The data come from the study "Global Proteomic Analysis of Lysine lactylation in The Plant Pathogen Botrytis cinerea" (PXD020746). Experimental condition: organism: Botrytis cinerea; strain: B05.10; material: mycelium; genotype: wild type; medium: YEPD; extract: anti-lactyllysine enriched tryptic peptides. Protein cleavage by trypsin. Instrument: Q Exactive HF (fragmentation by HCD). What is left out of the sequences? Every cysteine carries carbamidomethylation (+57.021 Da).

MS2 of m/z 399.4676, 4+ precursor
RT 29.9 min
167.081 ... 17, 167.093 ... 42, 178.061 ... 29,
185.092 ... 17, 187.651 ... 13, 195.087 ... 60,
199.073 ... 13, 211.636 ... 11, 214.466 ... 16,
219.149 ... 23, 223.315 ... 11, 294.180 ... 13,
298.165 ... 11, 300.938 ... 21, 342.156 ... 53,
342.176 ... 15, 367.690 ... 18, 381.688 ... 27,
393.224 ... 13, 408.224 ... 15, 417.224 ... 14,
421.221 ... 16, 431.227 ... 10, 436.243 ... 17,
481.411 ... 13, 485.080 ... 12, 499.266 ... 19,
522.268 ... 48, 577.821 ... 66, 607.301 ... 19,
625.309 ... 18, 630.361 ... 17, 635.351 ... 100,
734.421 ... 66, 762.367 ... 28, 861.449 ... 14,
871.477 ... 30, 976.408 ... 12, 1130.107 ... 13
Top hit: VFGHPSVHVLNNFK - very strong
Formula: C75H111N21O18
Monoisotopic mass: 1593.8416 Da
Mass error: -0.2 ppm
Share of listed intensity explained: 67%
Cleavages seen: 9 of 13
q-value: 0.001
Order not shown by the fragments: F2-H4, P5-S6, F13-K14
Peaks accounted for: y2 at 294.180, y3 at 408.224, y4 at 522.268, y5 at 635.351, y6 at 734.421, y7 at 871.477, y7²⁺ at 436.243, y10²⁺ at 577.821, y13³⁺ at 499.266, b6 at 625.309, b6-H2O at 607.301, a2 at 219.149, int PS-H2O at 167.081, int GH-CO at 167.093, int PS at 185.092, int GH at 195.087, int FGH at 342.156, int LNN at 342.176, int HPSV at 421.221